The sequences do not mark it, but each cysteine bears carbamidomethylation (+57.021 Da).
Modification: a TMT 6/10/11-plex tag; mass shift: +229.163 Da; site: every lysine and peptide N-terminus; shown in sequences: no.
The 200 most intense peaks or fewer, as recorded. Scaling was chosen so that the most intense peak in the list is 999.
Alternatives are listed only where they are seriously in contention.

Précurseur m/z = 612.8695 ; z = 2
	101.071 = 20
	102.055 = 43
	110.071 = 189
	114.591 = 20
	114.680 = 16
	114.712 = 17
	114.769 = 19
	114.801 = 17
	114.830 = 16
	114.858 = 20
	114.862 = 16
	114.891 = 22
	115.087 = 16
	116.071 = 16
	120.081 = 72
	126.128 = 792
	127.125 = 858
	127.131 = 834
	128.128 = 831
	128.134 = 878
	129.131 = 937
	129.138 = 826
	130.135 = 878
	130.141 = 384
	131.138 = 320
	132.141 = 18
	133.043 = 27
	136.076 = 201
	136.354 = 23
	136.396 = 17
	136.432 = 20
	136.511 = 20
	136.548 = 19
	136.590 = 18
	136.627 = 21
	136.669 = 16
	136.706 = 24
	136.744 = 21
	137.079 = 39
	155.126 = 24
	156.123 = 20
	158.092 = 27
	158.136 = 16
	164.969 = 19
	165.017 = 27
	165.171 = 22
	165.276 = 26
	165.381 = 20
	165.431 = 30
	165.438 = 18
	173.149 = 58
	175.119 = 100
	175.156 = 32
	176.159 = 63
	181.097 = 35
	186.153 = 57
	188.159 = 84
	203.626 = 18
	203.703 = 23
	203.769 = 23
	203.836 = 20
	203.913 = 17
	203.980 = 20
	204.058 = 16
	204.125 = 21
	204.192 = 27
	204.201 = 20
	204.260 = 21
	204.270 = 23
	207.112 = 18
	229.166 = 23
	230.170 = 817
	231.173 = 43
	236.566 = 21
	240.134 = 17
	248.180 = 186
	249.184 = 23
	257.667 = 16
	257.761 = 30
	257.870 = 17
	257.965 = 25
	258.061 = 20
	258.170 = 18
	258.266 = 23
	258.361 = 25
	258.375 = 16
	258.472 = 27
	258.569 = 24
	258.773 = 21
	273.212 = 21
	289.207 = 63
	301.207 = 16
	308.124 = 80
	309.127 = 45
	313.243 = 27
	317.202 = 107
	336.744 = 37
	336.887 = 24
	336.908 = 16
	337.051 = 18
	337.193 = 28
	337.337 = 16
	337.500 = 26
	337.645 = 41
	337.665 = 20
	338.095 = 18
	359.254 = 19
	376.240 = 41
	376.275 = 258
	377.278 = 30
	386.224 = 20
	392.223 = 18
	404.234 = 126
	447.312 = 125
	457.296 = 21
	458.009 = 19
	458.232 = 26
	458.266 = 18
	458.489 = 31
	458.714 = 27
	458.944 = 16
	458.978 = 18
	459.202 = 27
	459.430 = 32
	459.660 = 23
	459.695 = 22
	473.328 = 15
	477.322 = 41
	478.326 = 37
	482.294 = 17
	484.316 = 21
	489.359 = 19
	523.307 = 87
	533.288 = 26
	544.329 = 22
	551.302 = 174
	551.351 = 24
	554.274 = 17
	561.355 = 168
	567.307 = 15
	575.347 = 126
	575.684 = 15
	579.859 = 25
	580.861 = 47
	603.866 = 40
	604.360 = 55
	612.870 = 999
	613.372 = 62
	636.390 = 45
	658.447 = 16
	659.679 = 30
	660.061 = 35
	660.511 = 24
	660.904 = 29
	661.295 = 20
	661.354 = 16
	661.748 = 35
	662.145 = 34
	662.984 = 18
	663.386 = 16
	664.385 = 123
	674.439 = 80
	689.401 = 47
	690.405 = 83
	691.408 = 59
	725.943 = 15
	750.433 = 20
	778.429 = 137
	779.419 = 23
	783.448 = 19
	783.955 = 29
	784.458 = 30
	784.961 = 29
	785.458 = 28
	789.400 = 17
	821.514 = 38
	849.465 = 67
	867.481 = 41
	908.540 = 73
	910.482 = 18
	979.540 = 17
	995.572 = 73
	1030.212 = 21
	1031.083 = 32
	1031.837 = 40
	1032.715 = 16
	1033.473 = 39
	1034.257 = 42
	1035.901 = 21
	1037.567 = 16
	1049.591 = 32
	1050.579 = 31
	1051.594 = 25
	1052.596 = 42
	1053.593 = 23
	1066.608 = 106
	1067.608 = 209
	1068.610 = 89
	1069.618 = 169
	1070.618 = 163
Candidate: SSFLNAK [0.99]
Mods: only the fixed ones
Elemental formula: C50[13C]8H95N11[15N]2O15
Monoisotopic mass: 1223.7280 Da
Precursor error: -2.9 ppm
Share of listed intensity explained: 68%
Bonds covered: 6 of 6
Source protein: Rap guanine nucleotide exchange factor 2 (Rapgef2, Q8CHG7)
Residues: 959-965
Protein's organism: Mus musculus
Annotated peaks: 120.081 imm(F), 126.128 tag reporter, 127.125 tag reporter, 127.131 tag reporter, 128.128 tag reporter, 128.134 tag reporter, 129.131 tag reporter, 129.138 tag reporter, 130.135 tag reporter, 130.141 tag reporter, 131.138 tag reporter, 132.141 tag reporter isotope, 230.170 tag ion, 231.173 tag ion isotope, 289.207 a_1, 317.202 b_1, 376.240 a_2, 376.275 y_1, 377.278 y_1 isotope, 386.224 b_2-H2O, 404.234 b_2, 447.312 y_2, 523.307 a_3, 533.288 b_3-H2O, 544.329 y_3-NH3, 551.302 b_3, 561.355 y_3, 603.866 parent-H2O(2+), 604.360 parent-NH3(2+), 612.870 parent(2+), 613.372 parent(2+) isotope, 636.390 a_4, 664.385 b_4, 674.439 y_4, 750.433 a_5, 778.429 b_5, 821.514 y_5, 849.465 b_6, 908.540 y_6

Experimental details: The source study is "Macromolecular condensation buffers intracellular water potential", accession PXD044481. The sample originates from Mus musculus. Protein cleavage by trypsin. Precursors were fragmented using HCD; instrument: Q Exactive.